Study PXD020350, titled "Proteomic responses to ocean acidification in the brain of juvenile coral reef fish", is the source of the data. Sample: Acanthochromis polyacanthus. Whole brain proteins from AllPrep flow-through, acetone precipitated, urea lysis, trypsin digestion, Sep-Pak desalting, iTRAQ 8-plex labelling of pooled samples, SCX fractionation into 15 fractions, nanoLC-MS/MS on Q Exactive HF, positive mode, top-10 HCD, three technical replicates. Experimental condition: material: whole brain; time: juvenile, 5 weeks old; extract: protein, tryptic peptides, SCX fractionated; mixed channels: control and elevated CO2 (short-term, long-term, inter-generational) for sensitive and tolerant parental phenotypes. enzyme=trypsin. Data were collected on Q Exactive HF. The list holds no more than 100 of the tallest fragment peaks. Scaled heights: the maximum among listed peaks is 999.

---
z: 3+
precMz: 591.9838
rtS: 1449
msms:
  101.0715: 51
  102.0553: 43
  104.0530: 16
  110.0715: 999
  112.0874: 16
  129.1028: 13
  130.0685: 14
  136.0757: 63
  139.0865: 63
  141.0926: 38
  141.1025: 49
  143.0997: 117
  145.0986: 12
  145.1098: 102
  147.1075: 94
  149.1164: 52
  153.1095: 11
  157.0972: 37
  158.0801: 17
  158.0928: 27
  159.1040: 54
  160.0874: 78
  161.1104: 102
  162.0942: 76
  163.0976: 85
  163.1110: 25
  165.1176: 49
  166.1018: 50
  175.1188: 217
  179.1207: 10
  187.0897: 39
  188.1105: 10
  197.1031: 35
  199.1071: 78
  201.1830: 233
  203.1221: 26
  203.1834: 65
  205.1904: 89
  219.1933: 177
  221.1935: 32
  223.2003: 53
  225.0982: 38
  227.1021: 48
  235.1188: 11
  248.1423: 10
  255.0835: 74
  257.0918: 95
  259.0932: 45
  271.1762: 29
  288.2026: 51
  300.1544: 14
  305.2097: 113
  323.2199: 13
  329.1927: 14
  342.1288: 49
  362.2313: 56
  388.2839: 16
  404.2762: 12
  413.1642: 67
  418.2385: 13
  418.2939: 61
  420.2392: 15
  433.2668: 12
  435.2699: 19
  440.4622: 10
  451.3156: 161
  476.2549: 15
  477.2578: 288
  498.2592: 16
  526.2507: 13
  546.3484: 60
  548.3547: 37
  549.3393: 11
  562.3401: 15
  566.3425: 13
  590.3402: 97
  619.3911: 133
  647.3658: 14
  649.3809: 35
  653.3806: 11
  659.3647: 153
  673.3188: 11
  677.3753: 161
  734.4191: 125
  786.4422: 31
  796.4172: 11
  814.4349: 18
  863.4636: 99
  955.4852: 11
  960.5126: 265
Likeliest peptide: (itraq8)-GDISHPEDAIFIR
Est. probability: 99%
Chemical formula: C72[13C]7H124N21[15N]O24; Calculated mass: 1772.9364 Da; Error: -3.8 ppm; Explained intensity: 55%; Backbone bonds with an ion: 12 of 12; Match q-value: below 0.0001; Taxon: Acanthochromis polyacanthus; Order not shown by the fragments: none
Matched peaks: 110.0715 [immonium H], 477.2578 [b2+], 960.5126 [y8+], 175.1188 [y1+], 677.3753 [b4+], 659.3647 [b4-H2O+], 619.3911 [y5+], 734.4191 [y6+], 305.2097 [intact tag], 863.4636 [y7+], 590.3402 [b3+], 199.1071 [int(PE-CO)], 413.1642 [int(PEDA)], 362.2313 [b1+], 288.2026 [y2+], 342.1288 [int(PED)], 227.1021 [int(PE)], 102.0553 [immonium E], 225.0982 [int(SH)], 548.3547 [y4+], 197.1031 [int(SH-CO)], 649.3809 [a4+], 786.4422 [a5+], 271.1762 [y2-NH3+], 158.0928 [y1-NH3+], 435.2699 [y3+], 814.4349 [b5+], 112.0874 [immonium R-NH3], 300.1544 [int(DAI)], 526.2507 [int(PEDAI)], 796.4172 [b5-H2O+], 235.1188 [int(HP)], 673.3188 [int(PEDAIF)]